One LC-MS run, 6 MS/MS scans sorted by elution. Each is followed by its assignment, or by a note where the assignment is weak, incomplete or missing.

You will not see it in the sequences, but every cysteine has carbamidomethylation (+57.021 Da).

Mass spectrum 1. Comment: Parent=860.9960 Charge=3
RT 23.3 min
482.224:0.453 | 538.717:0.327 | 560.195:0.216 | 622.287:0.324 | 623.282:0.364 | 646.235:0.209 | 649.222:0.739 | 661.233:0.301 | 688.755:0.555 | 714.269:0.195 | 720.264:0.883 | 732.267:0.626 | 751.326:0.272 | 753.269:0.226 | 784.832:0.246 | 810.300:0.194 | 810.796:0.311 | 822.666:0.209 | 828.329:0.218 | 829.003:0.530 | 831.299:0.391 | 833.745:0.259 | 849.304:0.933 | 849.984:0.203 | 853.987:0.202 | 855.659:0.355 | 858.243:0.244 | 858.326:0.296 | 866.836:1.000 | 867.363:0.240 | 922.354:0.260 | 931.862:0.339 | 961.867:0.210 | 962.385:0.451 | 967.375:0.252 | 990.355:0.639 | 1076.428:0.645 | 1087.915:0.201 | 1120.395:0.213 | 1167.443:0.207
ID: TEGDEEAEEEQEENLEAS(+79.97)GDYK
ID confidence: 55%
Competing matches: TEGDEEAEEEQEENLEASGDY(+79.97)K (prob. 30%)
Too few site-determining ions to place the modification firmly.
Ion assignments (best match): 849.304: y7+ | 720.264: y6+ | 649.222: y5+ | 1076.428: y9+ | 990.355: b9+ | 732.267: b7+ | 482.224: y4+ | 962.385: y8+ | 831.299: y7-H2O+ | 538.717: y9++ | 622.287: y6-H3PO4+ | 661.233: b6+ | 751.326: y7-H3PO4+ | 828.329: parent-H3PO4+++

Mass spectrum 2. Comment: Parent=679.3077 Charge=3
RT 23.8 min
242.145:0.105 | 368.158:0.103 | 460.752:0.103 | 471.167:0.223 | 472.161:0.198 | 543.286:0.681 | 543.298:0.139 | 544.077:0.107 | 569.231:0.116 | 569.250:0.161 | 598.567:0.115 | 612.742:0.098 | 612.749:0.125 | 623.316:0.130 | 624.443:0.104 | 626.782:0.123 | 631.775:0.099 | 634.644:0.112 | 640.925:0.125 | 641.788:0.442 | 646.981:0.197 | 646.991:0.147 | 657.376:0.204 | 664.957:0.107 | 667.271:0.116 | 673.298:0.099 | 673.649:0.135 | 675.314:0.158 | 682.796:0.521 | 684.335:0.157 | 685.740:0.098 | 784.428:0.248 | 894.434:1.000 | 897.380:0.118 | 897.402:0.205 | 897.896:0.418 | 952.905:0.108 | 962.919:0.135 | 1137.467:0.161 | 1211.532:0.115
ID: LEDEEARGS(+79.97)GGAGALPEAAR
ID confidence: 90%
PTMs: phosphorylation on S9
Cleavages seen: 4 of 19
Ion assignments: 543.286: y5+ | 641.788: b14-H3PO4++ | 897.896: y18++ 13C | 784.428: y8+ | 897.402: y18++ | 675.314: y14++ | 1211.532: b13-H3PO4+ | 952.905: y19-H2O++ | 673.298: parent-H2O+++

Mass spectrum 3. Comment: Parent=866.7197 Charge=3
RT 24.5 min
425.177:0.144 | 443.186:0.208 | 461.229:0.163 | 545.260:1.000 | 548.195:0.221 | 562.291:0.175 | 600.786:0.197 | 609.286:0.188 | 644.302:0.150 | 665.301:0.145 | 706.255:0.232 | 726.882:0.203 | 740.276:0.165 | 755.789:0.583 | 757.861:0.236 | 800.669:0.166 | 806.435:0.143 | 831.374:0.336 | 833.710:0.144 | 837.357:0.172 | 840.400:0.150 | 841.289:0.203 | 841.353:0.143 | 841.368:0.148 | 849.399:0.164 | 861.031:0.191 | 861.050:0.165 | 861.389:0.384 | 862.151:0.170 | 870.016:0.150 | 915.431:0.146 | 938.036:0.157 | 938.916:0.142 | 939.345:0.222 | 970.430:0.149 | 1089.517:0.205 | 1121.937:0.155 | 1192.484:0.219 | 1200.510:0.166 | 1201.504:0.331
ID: VVTTNYKPVANHQY(+79.97)NIEY(+79.97)ER
ID confidence: 60%
Ion assignments: 861.389: parent-NH3+++ 13C | 706.255: y9++ | 443.186: y6-H2O++ | 726.882: b13++ | 800.669: y18+++ | 1200.510: y18++ | 861.050: parent-NH3+++ | 806.435: b7+

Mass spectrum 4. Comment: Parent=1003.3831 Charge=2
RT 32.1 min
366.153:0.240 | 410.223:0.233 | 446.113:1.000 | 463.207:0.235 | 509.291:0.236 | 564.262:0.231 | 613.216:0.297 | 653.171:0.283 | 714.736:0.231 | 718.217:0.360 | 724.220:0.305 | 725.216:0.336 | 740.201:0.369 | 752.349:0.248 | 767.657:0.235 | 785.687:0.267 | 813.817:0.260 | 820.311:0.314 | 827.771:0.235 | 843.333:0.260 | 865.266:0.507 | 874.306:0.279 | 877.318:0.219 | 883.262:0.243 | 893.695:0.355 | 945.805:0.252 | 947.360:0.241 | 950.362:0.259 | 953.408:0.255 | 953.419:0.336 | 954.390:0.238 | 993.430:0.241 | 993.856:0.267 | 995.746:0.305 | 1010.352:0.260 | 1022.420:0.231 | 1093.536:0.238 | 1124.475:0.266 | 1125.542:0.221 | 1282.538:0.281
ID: AMY(+79.97)DYSAQDEDEVSFR
ID confidence: 60%
Competing matches: AMYDY(+79.97)SAQDEDEVSFR (prob. 25%)
Too few site-determining ions to place the modification firmly.
Ion assignments (best match): 446.113: b3+ | 1282.538: y11+ | 1124.475: y9+ | 752.349: y6+ | 954.390: parent-H3PO4++

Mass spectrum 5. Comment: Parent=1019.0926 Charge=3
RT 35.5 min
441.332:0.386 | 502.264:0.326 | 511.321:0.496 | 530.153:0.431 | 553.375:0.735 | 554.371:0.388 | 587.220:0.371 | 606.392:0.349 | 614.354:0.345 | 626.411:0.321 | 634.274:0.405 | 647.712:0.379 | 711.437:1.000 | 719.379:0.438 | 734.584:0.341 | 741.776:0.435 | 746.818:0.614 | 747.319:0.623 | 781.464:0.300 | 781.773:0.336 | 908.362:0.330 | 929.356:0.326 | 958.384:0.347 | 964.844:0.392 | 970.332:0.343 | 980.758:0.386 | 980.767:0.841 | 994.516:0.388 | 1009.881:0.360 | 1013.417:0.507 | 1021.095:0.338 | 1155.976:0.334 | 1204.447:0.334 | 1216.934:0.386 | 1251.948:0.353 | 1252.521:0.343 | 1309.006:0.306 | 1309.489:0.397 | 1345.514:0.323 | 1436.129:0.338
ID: none found

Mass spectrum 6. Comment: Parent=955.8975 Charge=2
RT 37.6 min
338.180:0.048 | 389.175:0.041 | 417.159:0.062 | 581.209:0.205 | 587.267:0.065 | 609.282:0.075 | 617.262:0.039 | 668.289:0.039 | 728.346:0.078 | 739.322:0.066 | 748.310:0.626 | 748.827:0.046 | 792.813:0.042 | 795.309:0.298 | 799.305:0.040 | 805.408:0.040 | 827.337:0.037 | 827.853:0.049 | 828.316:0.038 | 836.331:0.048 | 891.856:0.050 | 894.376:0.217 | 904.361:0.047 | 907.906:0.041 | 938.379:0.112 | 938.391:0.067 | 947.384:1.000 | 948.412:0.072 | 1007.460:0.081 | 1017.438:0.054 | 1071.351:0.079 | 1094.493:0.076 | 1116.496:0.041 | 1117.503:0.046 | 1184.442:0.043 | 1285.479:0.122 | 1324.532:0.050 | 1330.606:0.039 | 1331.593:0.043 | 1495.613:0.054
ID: AGLSEEDDSLVDVY(+79.97)YR
ID confidence: 65%
Competing matches: AGLSEEDDSLVDVYY(+79.97)R (prob. 25%)
Too few site-determining ions to place the modification firmly.
Ion assignments (best match): 947.384: parent-NH3++ | 795.309: y5+ | 894.376: y6+ | 581.209: y3+ | 1007.460: y7+ | 1094.493: y8+ | 587.267: b6+ | 1017.438: b10+ | 1324.532: y10+ | 338.180: y2+ | 904.361: b9+ | 1117.503: b11+ 13C | 1116.496: b11+ | 799.305: b8-H2O+ | 1330.606: b13+

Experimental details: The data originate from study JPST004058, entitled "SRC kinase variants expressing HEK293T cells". Species of origin: Homo sapiens. Enzyme: trypsin.